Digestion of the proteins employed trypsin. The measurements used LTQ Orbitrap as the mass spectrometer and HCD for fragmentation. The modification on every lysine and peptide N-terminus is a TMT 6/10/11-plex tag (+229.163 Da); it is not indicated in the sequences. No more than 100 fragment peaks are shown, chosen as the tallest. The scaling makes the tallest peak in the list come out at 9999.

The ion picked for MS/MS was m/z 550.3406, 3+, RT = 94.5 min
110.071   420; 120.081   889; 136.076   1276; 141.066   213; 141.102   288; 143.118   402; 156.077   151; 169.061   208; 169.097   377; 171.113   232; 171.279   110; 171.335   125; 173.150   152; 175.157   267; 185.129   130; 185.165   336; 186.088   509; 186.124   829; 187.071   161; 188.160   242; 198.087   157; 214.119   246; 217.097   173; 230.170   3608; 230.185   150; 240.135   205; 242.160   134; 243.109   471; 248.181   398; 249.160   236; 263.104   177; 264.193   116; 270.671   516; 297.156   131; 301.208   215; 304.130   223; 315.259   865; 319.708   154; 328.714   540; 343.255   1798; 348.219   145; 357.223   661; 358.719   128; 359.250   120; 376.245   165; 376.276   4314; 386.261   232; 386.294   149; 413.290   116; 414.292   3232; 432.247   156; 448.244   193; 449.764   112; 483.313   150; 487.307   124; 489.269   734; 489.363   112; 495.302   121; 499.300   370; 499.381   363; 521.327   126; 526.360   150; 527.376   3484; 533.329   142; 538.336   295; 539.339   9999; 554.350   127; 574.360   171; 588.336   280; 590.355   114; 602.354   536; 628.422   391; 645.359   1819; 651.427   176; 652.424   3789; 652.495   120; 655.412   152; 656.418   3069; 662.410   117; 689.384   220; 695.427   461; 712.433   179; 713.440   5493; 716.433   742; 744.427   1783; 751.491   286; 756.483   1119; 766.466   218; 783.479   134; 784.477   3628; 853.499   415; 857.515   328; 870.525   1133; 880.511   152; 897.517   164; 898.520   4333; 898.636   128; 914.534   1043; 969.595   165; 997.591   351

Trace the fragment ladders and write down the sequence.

With m/z 550.3406 and charge 3+, the precursor has a neutral mass of 1648.000 Da.

y ladder (C-terminus first), start = water + proton (19.018):
y1 376.276: +357.258 = K(+229.16)
y2 539.339: +163.063 = Y
y3 652.424: +113.085 = L/I
y4 751.491: +99.067 = V
MH+ minus the last y ion: 897.52 = a stretch of undetermined residues

b ions in order from the N-terminus, measured from a proton (1.007):
b1 343.255: +342.248 = L/I with the terminal +229.16
b2 414.292: +71.037 = A
b3 527.376: +113.084 = L/I
b4 656.418: +129.042 = E
b5 713.440: +57.022 = G
b6 784.477: +71.037 = A
b7 898.520: +114.043 = N
b8 997.591: +99.071 = V
The last b ion falls 633.41 short of MH+ minus water, which corresponds to a stretch of undetermined residues

The matched peptide reads IALEGANVIYK and has a calculated mass of 1647.997 Da. The ladders do not distinguish L from I.

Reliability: secure, 99%
What each peak is: y1 (376.276), y2 (539.339), y3 (652.424), y4 (751.491), b1 (343.255), b2 (414.292), b3 (527.376), b4 (656.418), b5 (713.440), b6 (784.477), b7 (898.520), b8 (997.591), y1-NH3 (359.250), y2-H2O (521.327), b5-H2O (695.427), b6-H2O (766.466), b7-H2O (880.511), a1 (315.259), a2 (386.294), a3 (499.381), a4 (628.422), a6 (756.483), a7 (870.525), a8 (969.595), internal-EG-H2O (169.061), internal-AL (185.129), internal-AN (186.088), internal-NV-CO (186.124), internal-EG (187.071), internal-NV (214.119), internal-GAN (243.109), imm(Y) (136.076), cleaved tag (230.170)